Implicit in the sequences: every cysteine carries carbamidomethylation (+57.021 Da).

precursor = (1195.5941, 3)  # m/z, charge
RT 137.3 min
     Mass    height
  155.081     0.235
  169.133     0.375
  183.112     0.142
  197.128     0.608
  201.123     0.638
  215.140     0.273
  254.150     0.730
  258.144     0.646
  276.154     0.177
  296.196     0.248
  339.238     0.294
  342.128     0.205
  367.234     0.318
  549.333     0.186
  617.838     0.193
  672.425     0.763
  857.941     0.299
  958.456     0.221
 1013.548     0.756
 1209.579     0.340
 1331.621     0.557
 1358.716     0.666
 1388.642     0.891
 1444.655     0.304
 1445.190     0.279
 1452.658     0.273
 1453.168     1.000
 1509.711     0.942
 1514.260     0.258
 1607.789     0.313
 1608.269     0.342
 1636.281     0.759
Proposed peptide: VTIGPVIEN[+0.9840]GWYYDFDRAEPFTPEDLGLIEK 0.50; or none of these 0.50
Observed mass: 3583.760 Da
Fragment ions:
mz,ion
155.081,int. GP
169.133,int. PV-CO
183.112,b2-H2O
197.128,int. PV
201.123,b2
215.140,int. TI
254.150,int. GPV
258.144,y2-H2O
276.154,y2
296.196,b3-H2O
342.128,int. PED
367.234,int. IGPV
549.333,b6-H2O
672.425,y6
857.941,y15^2
1013.548,y9
1209.579,y20^2
1358.716,y12
1388.642,y23^2
1444.655,y24-NH3^2
1453.168,y24^2
1509.711,y25^2
1607.789,y27^2
1636.281,y28^2

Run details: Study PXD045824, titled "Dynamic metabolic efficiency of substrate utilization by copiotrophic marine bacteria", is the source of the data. Organisms in this study: Alteromonas macleodii and Ruegeria pomeroyi DSS-3. Conditions of this sample: strain: DSS-3; material: cells; medium: acetate. Digestion protease: trypsin. Spectrometer: Orbitrap Fusion.